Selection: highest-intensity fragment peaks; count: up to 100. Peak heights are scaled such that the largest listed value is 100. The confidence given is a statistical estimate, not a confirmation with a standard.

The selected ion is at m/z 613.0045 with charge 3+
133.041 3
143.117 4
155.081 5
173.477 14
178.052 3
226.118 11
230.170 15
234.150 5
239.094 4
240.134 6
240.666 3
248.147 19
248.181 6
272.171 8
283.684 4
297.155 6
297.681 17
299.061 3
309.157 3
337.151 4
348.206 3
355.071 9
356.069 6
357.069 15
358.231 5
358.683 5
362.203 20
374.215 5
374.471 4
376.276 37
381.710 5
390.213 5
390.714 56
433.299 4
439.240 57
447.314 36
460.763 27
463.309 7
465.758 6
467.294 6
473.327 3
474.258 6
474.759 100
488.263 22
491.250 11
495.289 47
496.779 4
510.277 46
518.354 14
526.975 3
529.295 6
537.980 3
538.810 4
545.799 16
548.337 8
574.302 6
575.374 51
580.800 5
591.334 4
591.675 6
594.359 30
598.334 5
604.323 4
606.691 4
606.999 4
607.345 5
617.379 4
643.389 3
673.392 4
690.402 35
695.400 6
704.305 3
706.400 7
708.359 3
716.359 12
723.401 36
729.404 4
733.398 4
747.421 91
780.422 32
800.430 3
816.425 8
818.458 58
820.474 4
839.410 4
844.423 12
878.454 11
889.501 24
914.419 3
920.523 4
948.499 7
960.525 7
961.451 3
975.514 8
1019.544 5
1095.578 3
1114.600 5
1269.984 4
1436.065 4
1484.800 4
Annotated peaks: 376.276 = y1, 447.314 = y2, 518.354 = y3, 575.374 = y4, 690.402 = y5, 747.421 = y6, 374.215 = y6++, 818.458 = y7, 889.501 = y8, 960.525 = y9, 529.295 = y10++, 1114.600 = y11, 358.231 = b2, 495.289 = b3, 248.147 = b3++, 594.359 = b4, 297.681 = b4++, 723.401 = b5, 362.203 = b5++, 780.422 = b6, 390.714 = b6++, 439.240 = b7++, 948.499 = b8, 474.759 = b8++, 1019.544 = b9, 510.277 = b9++, 545.799 = b10++, 574.302 = b11++, 381.710 = b6-H2O++, 465.758 = b8-H2O++, 467.294 = a3, 695.400 = a5, 606.999 = precursor-H2O+++, 155.081 = int GP, 226.118 = int GPA, 240.134 = int PAA, 297.155 = int GPAA, 230.170 = tag ion
Candidate sequences:
* (tmt)-GAHVEGPAAAGN(deam)GAAK(tmt) (0.99)
Mods: a TMT 6/10/11-plex tag on the N-terminus, deamidation on N12 and a TMT 6/10/11-plex tag on K16
Molecular formula: C73[13C]8H131N21[15N]2O25
Calculated mass: 1835.9896 Da
Precursor mass error: +1.2 ppm
Bond coverage: 14 of 15
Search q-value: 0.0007
Protein match: Dihydrolipoyl dehydrogenase (CHLRE_01g016514v5, A0A2K3E5S1)
Position in protein: 558-573
Protein's organism: Chlamydomonas reinhardtii
Neutral mass: 1835.992 Da
Order not fixed by the main ion series: G1-A2

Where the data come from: Source species: Chlamydomonas reinhardtii. The sample: material: extracellular vesicles from culture medium. The digest was prepared with trypsin. Tandem mass spectra were obtained on Orbitrap Fusion by means of HCD fragmentation.